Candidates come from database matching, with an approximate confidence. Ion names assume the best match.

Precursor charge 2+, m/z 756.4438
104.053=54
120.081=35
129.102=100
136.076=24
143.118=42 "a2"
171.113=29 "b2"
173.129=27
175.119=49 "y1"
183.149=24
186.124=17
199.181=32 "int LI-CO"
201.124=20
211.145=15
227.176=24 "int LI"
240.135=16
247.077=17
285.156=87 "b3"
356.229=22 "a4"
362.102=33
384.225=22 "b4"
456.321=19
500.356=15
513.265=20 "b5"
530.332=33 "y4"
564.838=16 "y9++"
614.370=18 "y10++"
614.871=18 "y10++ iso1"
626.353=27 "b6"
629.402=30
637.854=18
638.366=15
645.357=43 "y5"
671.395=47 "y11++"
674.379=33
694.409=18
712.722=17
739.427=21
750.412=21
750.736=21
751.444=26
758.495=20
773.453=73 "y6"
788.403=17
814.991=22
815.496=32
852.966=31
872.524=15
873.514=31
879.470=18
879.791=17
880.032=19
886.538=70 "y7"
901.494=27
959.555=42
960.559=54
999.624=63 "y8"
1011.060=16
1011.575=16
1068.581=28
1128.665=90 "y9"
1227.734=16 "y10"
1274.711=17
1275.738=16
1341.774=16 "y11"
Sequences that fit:
#1 GINVELIKDILER (confidence 99%)
PTMs: none; Molecular formula: C67H118N18O21; Precursor mass error: +0.8 ppm; Share of listed intensity explained: 44%; Backbone bonds with an ion: 9 of 12; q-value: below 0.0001; Protein's organism: Methanococcus maripaludis; Measured neutral mass: 1510.873 Da; Residues the ladder does not order: G1-I2, I10-E12
Probable co-eluting peptide: MDDFEKIINSLSDKEVILR [z=3] - b2 247.08, b3 362.10, y4 500.36, y5 629.40, y7 872.52, y8 959.56

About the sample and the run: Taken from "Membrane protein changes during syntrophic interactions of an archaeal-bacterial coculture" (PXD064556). Species listed for the study: Nitratidesulfovibrio vulgaris str. Hildenborough and Methanococcus maripaludis S2. Recorded for this sample: treatment: monoculture; material: whole cells; medium: CCMA medium, anaerobic, 37 °C; time: stationary phase. Digestion enzyme: trypsin. Instrument used: Orbitrap Exploris 480. Fragmentation used: HCD.